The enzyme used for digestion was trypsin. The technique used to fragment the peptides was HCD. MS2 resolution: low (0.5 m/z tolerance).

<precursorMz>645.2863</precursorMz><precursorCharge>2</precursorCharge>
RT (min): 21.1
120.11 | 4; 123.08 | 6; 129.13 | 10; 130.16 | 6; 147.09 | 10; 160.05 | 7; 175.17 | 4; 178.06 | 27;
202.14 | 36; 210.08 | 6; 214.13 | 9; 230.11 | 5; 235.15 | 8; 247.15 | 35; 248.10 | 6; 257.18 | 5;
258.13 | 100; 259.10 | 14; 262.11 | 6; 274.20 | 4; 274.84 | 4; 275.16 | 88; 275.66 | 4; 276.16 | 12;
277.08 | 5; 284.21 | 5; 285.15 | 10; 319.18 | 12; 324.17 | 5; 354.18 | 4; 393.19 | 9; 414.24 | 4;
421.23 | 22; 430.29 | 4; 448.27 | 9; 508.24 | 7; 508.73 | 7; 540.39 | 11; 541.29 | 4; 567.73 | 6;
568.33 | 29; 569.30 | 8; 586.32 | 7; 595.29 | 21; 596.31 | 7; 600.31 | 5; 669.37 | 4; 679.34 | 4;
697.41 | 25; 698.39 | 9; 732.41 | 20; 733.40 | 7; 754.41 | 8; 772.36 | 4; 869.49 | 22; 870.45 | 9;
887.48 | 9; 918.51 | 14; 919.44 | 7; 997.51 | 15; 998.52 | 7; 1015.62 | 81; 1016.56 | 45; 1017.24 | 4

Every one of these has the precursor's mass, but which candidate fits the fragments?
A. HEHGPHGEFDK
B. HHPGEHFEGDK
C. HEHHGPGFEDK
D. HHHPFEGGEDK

Answer: B

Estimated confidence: very strong
What each peak is: b2 at 275.16; y9 at 1015.62; y9 13C at 1016.56; a2 at 247.15; y5 at 595.29; y6 at 732.41; y9-H2O at 997.51; y8 at 918.51; y3 at 319.18; y1-H2O at 129.13; y1 at 147.09; y4 at 448.27; y6 13C at 733.40; y9²⁺ at 508.24; y5 13C at 596.31; y8 13C at 919.44; y2 at 262.11; b2-H2O at 257.18; immonium F at 120.11; y4-H2O at 430.29; b3-H2O at 354.18